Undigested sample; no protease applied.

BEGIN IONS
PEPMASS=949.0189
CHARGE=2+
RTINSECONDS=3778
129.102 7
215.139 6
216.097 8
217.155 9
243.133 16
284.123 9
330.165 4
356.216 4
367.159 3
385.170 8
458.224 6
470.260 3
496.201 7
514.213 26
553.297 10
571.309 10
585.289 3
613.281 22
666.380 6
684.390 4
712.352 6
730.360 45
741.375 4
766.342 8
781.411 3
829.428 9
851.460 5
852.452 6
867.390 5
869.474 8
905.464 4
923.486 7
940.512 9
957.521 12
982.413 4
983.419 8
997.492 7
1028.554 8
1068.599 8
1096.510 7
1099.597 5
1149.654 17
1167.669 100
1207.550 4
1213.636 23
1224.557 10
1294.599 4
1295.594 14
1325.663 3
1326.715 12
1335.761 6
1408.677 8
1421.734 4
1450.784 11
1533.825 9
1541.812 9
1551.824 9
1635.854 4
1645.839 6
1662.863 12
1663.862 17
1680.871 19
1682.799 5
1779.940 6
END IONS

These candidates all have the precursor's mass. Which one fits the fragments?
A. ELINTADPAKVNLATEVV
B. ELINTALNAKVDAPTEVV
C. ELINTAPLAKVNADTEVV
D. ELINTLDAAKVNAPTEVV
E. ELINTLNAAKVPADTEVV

E.

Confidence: 99%
Identified fragments: 215.14 (a2) | 217.16 (y2) | 243.13 (b2) | 284.12 (int. PAD) | 330.17 (int. TEV) | 356.22 (b3) | 385.17 (int. PADT) | 470.26 (b4) | 514.21 (int. PADTE) | 553.30 (b5-H2O) | 571.31 (b5) | 613.28 (int. PADTEV) | 666.38 (b6-H2O) | 684.39 (b6) | 712.35 (y7-H2O) | 730.36 (y7) | 781.41 (b7-NH3) | 829.43 (y8) | 851.46 (b8-H2O) | 852.45 (b8-NH3) | 869.47 (b8) | 923.49 (b9-NH3) | 940.51 (b9) | 957.52 (y9) | 1028.55 (y10) | 1068.60 (b10) | 1099.60 (y11) | 1149.65 (b11-H2O) | 1167.67 (b11) | 1213.64 (y12) | 1326.72 (y13) | 1335.76 (b13) | 1450.78 (b14) | 1533.83 (b15-H2O) | 1541.81 (y15) | 1551.82 (b15) | 1662.86 (b16-H2O) | 1663.86 (b16-NH3) | 1680.87 (b16) | 1779.94 (b17)
Likely interfering peptide: SQGSELAQIDTPEDMKF (2+), giving 216.10 (b2) | 766.34 (y6) | 867.39 (y7) | 982.41 (y8) | 1294.60 (y11)